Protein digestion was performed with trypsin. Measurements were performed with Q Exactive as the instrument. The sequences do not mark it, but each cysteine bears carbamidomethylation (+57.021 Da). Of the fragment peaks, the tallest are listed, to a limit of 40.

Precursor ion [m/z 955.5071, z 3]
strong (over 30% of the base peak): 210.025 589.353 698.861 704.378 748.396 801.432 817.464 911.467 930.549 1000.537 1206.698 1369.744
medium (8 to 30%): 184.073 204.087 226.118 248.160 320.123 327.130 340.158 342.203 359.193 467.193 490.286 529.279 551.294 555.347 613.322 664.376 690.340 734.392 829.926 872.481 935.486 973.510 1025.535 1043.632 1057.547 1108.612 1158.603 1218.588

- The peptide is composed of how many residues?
  The peptide is 26 residues long.

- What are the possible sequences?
  ISNVHLHAQGPAGNVYYLLLDVLETK (prob. 0.90)

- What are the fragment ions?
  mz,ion
226.118,int GPA
248.160,y2+
340.158,int PAGN
342.203,int LLD
359.193,y3-H2O+
490.286,y4+
529.279,b10++
551.294,b5+
589.353,y5+
613.322,b12++
664.376,b6+
690.340,b14-NH3++
698.861,b14++
704.378,y6+
748.396,b15++
801.432,b7+
817.464,y7+
829.926,b16++
872.481,b8+
911.467,b17++
930.549,y8+
1000.537,b9+
1043.632,y9+
1057.547,b10+
1206.698,y10+
1369.744,y11+

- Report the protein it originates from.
  Fetuin-B (si:ch211-262h13.5, A0A1S3KKB4), residues 59 to 84.

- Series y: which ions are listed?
  y2, y4, y5, y6, y7, y8, y9, y10 and y11.

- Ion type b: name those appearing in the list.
  b5, b6, b7, b8, b9, b10, b12, b14, b15, b16 and b17.

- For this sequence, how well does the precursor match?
  m/z (calc) = 955.5150; error = -8.3 ppm.